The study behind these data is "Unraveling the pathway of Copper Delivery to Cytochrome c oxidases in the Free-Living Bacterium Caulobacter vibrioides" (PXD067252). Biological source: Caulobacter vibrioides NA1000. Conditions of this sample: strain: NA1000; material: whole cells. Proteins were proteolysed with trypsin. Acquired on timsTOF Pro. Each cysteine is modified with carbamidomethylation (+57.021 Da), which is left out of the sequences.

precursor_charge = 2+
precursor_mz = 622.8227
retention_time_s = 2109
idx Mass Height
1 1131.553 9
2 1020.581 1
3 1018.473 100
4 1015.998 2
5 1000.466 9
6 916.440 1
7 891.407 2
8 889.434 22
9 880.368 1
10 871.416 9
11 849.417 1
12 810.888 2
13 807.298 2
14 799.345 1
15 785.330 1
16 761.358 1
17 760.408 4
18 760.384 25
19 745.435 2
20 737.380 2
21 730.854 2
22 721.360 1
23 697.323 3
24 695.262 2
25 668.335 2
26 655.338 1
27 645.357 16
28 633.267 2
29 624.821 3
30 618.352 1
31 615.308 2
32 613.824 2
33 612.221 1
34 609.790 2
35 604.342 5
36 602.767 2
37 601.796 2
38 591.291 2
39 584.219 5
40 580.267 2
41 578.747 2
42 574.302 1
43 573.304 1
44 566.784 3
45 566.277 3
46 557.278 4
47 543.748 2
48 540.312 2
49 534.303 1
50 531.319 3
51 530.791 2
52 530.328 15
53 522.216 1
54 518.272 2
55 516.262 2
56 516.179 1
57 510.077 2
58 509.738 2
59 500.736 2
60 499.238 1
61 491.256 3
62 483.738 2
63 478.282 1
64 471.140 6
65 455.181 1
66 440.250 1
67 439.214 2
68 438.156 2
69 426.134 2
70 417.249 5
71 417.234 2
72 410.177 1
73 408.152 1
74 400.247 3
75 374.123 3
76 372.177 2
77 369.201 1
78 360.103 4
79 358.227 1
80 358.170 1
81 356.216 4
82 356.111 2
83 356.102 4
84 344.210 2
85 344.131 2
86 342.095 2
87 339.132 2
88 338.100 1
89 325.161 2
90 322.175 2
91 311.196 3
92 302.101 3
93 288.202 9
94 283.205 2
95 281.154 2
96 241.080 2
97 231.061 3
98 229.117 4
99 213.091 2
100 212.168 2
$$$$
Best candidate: LLEEDDLEIR [very strong]
Modified residues: none
Calculated mass: 1243.6296 Da
Precursor mass error: +1.0 ppm
Share of listed intensity explained: 64%
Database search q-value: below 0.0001
Order not shown by the fragments: I9-R10
Interpreted peaks: 229.117: internal DL; 231.061: internal DD; 288.202: y2+; 342.095: internal EDD-H2O; 356.111: internal EED-H2O; 356.216: b3+; 360.103: internal EDD; 372.177: y6-NH3++; 374.123: internal EED; 417.249: y3+; 500.736: y8-H2O++; 509.738: y8++; 530.328: y4+; 557.278: y9-H2O++; 566.277: y9++; 566.784: y9++ M+1; 613.824: parent-H2O++; 645.357: y5+; 760.384: y6+; 871.416: y7-H2O+; 889.434: y7+; 1000.466: y8-H2O+; 1018.473: y8+; 1131.553: y9+